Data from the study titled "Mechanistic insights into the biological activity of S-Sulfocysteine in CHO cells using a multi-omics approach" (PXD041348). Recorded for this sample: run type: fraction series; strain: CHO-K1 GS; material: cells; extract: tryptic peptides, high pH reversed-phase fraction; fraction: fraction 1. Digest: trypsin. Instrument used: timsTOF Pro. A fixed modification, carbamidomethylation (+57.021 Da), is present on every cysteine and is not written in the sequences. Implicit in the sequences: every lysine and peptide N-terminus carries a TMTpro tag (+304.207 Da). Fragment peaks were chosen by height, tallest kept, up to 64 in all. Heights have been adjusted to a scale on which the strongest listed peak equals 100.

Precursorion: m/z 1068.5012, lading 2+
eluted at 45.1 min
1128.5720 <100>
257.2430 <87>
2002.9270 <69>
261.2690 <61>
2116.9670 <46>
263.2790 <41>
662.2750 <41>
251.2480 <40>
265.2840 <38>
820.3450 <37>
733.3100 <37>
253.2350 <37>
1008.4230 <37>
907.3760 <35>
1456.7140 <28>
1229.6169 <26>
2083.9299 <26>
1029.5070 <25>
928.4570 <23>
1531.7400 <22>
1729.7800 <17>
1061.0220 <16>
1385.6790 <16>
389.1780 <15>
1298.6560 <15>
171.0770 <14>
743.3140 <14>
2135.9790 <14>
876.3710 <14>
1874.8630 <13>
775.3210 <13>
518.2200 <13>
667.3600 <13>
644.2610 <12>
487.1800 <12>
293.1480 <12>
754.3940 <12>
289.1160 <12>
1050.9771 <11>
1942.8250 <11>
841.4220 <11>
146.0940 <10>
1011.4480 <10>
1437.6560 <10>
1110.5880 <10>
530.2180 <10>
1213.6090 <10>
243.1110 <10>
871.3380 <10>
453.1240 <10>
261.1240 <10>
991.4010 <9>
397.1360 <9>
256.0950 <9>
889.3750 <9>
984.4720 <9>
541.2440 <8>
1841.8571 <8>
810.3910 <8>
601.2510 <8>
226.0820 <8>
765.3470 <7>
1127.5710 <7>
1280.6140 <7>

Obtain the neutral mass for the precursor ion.
Mass (neutral) 2134.988 Da, computed as (m/z − 1.00728) × 2.

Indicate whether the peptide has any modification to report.
No modification to report.

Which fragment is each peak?
389.18 y3, 518.22 y4, 662.28 y6, 733.31 y7, 820.35 y8, 907.38 y9, 1008.42 y10, 667.36 b4, 754.39 b5, 841.42 b6, 928.46 b7, 1029.51 b8, 1128.57 b9, 1229.62 b10, 1531.74 b14, 243.11 y2-H2O, 644.26 y6-H2O, 889.38 y9-H2O, 991.40 y10-NH3, 1385.68 b12-H2O, 1456.71 b13-H2O, 2135.98 prec

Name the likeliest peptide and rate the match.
{"SSSTSSSTVTSSAGSEQQN": "99%"}